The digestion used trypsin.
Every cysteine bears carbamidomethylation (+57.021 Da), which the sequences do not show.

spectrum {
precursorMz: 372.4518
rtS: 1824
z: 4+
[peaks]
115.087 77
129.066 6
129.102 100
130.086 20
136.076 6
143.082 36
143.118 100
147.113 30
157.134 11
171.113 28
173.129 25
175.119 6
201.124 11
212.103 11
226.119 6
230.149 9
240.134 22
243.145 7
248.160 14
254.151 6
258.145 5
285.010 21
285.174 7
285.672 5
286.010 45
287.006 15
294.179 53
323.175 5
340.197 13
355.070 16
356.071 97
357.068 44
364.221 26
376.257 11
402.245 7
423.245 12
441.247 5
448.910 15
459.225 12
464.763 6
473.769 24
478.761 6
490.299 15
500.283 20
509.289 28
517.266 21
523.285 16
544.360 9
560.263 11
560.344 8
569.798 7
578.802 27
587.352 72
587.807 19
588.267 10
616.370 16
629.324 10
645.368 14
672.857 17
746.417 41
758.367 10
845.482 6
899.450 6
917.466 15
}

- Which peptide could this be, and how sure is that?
  AAGIEKGSGEPNKTK - secure, 99%

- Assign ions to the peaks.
  115.09 -> a2+, 129.10 -> y1-H2O+, 130.09 -> y1-NH3+, 143.08 -> b2+, 147.11 -> y1+, 230.15 -> y2-H2O+, 248.16 -> y2+, 285.17 -> y5-H2O++, 294.18 -> y5++, 340.20 -> int. PNK, 376.26 -> y3+, 441.25 -> int. PNKT, 448.91 -> y13+++, 490.30 -> y4+, 523.29 -> y10++, 578.80 -> y11-H2O++, 587.35 -> y5+, 587.81 -> y11++, 672.86 -> y13++, 917.47 -> y9+
Further peaks fit a co-eluting peptide: VATVTKDQVR, 3+, precursor 372.88. Ions: 171.11 -> b2+, 175.12 -> y1+, 402.25 -> y3+, 645.37 -> y5+, 746.42 -> y6+, 845.48 -> y7+